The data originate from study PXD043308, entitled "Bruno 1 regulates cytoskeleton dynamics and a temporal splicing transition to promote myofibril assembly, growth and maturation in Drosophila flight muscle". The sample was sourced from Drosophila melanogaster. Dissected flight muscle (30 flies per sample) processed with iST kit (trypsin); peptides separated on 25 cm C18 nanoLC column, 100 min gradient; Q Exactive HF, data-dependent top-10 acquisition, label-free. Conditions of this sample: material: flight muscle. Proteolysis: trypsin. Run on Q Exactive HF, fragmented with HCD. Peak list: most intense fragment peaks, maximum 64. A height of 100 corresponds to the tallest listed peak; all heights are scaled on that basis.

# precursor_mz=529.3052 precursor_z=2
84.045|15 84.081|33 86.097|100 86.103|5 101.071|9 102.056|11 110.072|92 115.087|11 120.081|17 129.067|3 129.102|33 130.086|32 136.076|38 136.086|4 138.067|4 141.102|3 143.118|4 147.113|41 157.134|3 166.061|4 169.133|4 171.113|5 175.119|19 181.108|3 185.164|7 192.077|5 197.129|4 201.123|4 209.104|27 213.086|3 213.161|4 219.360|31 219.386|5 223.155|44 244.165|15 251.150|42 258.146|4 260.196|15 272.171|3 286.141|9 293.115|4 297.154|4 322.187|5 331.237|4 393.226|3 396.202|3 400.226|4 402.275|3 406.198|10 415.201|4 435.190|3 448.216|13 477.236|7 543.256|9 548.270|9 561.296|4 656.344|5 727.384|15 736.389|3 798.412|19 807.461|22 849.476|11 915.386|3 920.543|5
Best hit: HLYEIAAIK
Est. probability: 0.99
Modifications: none; Molecular formula: C50H80N12O13; Matched intensity: 68%; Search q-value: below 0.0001; Taxon: Drosophila melanogaster; Order taken from the database: Y3-E4
Peak assignments:
m/z 84.045: imm(E-H2O)
m/z 84.081: imm(K-NH3)
m/z 86.097: imm(L/I)
m/z 102.056: imm(E)
m/z 110.072: imm(H)
m/z 129.102: y1-H2O
m/z 130.086: y1-NH3
m/z 136.076: imm(Y)
m/z 147.113: y1
m/z 223.155: a2
m/z 251.150: b2
m/z 260.196: y2
m/z 293.115: internal YE
m/z 331.237: y3
m/z 396.202: b3-H2O
m/z 402.275: y4
m/z 406.198: internal LYE
m/z 477.236: internal YEIA
m/z 543.256: b4
m/z 656.344: b5
m/z 727.384: b6
m/z 798.412: b7
m/z 807.461: y7
m/z 920.543: y8
Likely co-fragmented peptide: AHLAFLEEK, 2+, precursor 529.29. Ions: b2 209.104, b3 322.187, b4 393.226, y6 736.389, y7 849.476